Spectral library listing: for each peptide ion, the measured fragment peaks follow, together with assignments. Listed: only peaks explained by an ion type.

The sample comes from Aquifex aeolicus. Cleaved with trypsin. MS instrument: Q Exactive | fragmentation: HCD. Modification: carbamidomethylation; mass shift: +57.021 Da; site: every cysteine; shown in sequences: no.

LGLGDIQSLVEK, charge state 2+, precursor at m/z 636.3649
m/z=171.113 int=2910 ann=b2; m/z=185.165 int=2003 ann=internal LV-CO
m/z=201.123 int=830 ann=internal SL; m/z=213.160 int=869 ann=internal LV
m/z=229.118 int=757 ann=internal DI; m/z=276.156 int=1192 ann=y2
m/z=286.139 int=1567 ann=internal LGD; m/z=343.161 int=972 ann=internal GLGD
m/z=375.224 int=1772 ann=y3; m/z=428.250 int=798 ann=a5
m/z=456.245 int=1272 ann=b5; m/z=488.307 int=1111 ann=y4
m/z=575.340 int=2529 ann=y5; m/z=686.373 int=1112 ann=y6-NH3
m/z=703.397 int=2898 ann=y6; m/z=816.476 int=3169 ann=y7
m/z=931.510 int=2196 ann=y8; m/z=988.529 int=10000 ann=y9
m/z=1101.614 int=1382 ann=y10; m/z=1158.634 int=3557 ann=y11
Estimated probability: 99%

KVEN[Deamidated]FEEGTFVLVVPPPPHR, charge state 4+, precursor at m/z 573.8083
m/z=169.133 int=817 ann=internal VP-CO; m/z=175.119 int=1846 ann=y1
m/z=185.165 int=2971 ann=internal VL-CO; m/z=197.128 int=831 ann=internal VP
m/z=213.159 int=3591 ann=internal VL; m/z=253.645 int=1670 ann=y4++
m/z=302.172 int=3413 ann=y5++; m/z=312.229 int=883 ann=internal VLV
m/z=350.698 int=10000 ann=y6++; m/z=409.232 int=1183 ann=y3
m/z=506.284 int=4517 ann=y4; m/z=582.767 int=1173 ann=b10-H2O++
m/z=603.336 int=4622 ann=y5; m/z=629.375 int=2439 ann=y11++
m/z=683.357 int=713 ann=y6-NH3; m/z=688.838 int=838 ann=b12-H2O++
m/z=700.388 int=8652 ann=y6; m/z=799.455 int=927 ann=y7
m/z=1035.472 int=878 ann=b9; m/z=1182.528 int=1158 ann=b10
m/z=1263.592 int=849 ann=b11-H2O; m/z=1281.600 int=1000 ann=b11
Estimated probability: 90%

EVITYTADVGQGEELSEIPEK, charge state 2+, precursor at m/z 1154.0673
m/z=201.123 int=1259 ann=a2; m/z=227.103 int=801 ann=internal PE
m/z=229.118 int=2534 ann=b2; m/z=342.202 int=1831 ann=b3
m/z=373.207 int=10000 ann=y3; m/z=425.241 int=2373 ann=b4-H2O
m/z=443.254 int=886 ann=b4; m/z=486.295 int=2544 ann=y4
m/z=588.307 int=1215 ann=b5-H2O; m/z=615.336 int=1112 ann=y5
m/z=689.358 int=1006 ann=b6-H2O; m/z=702.368 int=1340 ann=y6
m/z=707.365 int=1348 ann=b6; m/z=893.424 int=1078 ann=b8
m/z=1130.565 int=1794 ann=y10; m/z=1258.614 int=1129 ann=y11
m/z=1315.631 int=8018 ann=y12; m/z=1414.705 int=2413 ann=y13
m/z=1529.717 int=2776 ann=y14; m/z=1600.764 int=1575 ann=y15
m/z=1601.761 int=1702 ann=y15 iso1; m/z=1701.809 int=3074 ann=y16
m/z=1864.875 int=1527 ann=y17
Estimated probability: 99%

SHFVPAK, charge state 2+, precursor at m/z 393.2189
m/z=169.098 int=1016 ann=internal PA; m/z=197.103 int=2019 ann=a2
m/z=200.140 int=438 ann=y2-H2O; m/z=207.088 int=637 ann=b2-H2O
m/z=218.150 int=1687 ann=y2; m/z=225.098 int=9819 ann=b2
m/z=285.133 int=490 ann=internal HF; m/z=297.191 int=643 ann=y3-H2O
m/z=315.203 int=10000 ann=y3; m/z=349.703 int=3040 ann=y6++
m/z=354.157 int=584 ann=b3-H2O; m/z=372.167 int=5347 ann=b3
m/z=414.272 int=1027 ann=y4; m/z=443.244 int=663 ann=a4
m/z=471.235 int=4065 ann=b4; m/z=561.341 int=2000 ann=y5
m/z=639.324 int=450 ann=b6
Estimated probability: 99%

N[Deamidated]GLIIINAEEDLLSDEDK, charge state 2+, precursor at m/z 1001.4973
m/z=199.180 int=975 ann=internal LI-CO; m/z=227.175 int=1035 ann=internal LI
m/z=258.144 int=1321 ann=a3; m/z=262.140 int=536 ann=y2
m/z=284.196 int=682 ann=internal GLI; m/z=286.139 int=10000 ann=b3
m/z=371.228 int=1237 ann=a4; m/z=391.183 int=370 ann=y3
m/z=399.223 int=7290 ann=b4; m/z=484.313 int=876 ann=a5
m/z=506.208 int=915 ann=y4; m/z=512.308 int=3110 ann=b5
m/z=593.241 int=3010 ann=y5; m/z=625.396 int=473 ann=b6
m/z=706.324 int=1478 ann=y6; m/z=819.409 int=1267 ann=y7
m/z=934.434 int=1135 ann=y8; m/z=1063.476 int=1372 ann=y9
m/z=1192.521 int=2136 ann=y10; m/z=1263.557 int=2346 ann=y11
m/z=1360.573 int=727 ann=y12-NH3; m/z=1377.601 int=5469 ann=y12
m/z=1473.668 int=466 ann=y13-NH3; m/z=1490.682 int=5645 ann=y13
m/z=1603.769 int=3540 ann=y14; m/z=1716.859 int=380 ann=y15
Estimated probability: 95%

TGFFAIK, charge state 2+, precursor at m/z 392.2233
m/z=159.076 int=4219 ann=b2; m/z=242.186 int=1173 ann=y2-H2O
m/z=260.197 int=5546 ann=y2; m/z=331.234 int=3221 ann=y3
m/z=352.165 int=3370 ann=internal GFF; m/z=366.181 int=4755 ann=internal FFA
m/z=423.201 int=4086 ann=internal GFFA; m/z=478.302 int=7262 ann=y4
m/z=625.372 int=5717 ann=y5; m/z=682.392 int=10000 ann=y6
Estimated probability: 99%